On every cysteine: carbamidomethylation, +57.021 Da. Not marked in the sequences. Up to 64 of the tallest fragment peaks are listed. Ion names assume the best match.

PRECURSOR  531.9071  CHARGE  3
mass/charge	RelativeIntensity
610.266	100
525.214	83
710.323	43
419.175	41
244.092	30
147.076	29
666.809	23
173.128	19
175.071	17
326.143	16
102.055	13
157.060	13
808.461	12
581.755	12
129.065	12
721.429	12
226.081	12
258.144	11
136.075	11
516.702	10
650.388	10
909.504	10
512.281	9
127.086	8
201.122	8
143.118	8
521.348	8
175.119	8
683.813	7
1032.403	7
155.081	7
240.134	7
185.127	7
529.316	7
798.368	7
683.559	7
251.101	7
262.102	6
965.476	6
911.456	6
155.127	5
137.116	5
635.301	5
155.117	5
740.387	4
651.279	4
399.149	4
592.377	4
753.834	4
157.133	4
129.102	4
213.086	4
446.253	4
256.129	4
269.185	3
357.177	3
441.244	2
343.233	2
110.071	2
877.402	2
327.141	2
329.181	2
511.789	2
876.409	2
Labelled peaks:
175.119 → y_1
651.279 → y_4
326.143 → y_4(2+)
419.175 → y_6(2+)
525.214 → y_8(2+)
581.755 → y_9(2+)
610.266 → y_10(2+)
666.809 → y_11(2+)
710.323 → y_12(2+)
753.834 → y_13(2+)
175.071 → b_2
262.102 → b_3
1032.403 → y_8-NH3
516.702 → y_8-NH3(2+)
157.060 → b_2-H2O
244.092 → b_3-H2O
357.177 → b_4-H2O
147.076 → a_2
173.128 → SL-CO internal
201.122 → SL internal
213.086 → PD internal
240.134 → SLG-H2O internal
258.144 → SLG internal
399.149 → PDAD internal
First choice: SSSLGIPDADCCRR
Estimated probability: 0.99
Chemical formula: C61H104N22O24S2; Intensity explained: 67%; Backbone bonds with an ion: 9 of 13; Protein match: Mitogen-activated protein kinase kinase kinase kinase 1 (MAP4K1, Q92918); Residues: 324-337; Measured neutral mass: 1592.699 Da

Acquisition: The sample is from Homo sapiens. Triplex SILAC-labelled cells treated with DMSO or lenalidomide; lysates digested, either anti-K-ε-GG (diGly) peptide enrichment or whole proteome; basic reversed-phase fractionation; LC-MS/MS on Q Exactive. Conditions of this sample: extract: whole proteome; method: triplex SILAC (light/medium/heavy), basic reversed-phase fractionation, Q Exactive; silac mix: light lenalidomide 1 uM, medium lenalidomide 10 uM, heavy DMSO; fraction: 17. Protease for the digest: trypsin. Fragmentation | HCD.